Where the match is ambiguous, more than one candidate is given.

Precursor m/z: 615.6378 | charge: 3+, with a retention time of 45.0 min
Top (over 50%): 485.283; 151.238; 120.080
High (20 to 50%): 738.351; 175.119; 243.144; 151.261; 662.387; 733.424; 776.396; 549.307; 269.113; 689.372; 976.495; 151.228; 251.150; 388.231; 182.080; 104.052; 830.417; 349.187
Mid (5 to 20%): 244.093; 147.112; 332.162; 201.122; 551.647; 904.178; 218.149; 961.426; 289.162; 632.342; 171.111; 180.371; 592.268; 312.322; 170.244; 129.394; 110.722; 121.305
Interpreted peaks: y1 147.11; y2 218.15; y3 349.19; y5 549.31; y6 662.39; y7 733.42; y9 976.50; b2 251.15; b8 738.35; b12^2 592.27; y2-NH3 201.12; y3-NH3 332.16; Imm-M 104.05
What it could be:
1. HIGTQSGGMDQAISIMAK, probability 99%
Mods: none
Chemical formula: C76H129N23O26S2
Explained intensity: 32%
Neutral mass: 1843.892 Da
Residues the ladder does not order: H1-I2, G3-G8, D10-Q11, S14-I15

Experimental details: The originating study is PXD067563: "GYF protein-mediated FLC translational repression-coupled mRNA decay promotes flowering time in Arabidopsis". Sample origin: Arabidopsis thaliana. Proteins were subjected to digestion with trypsin. Run on Orbitrap Eclipse, fragmented with HCD.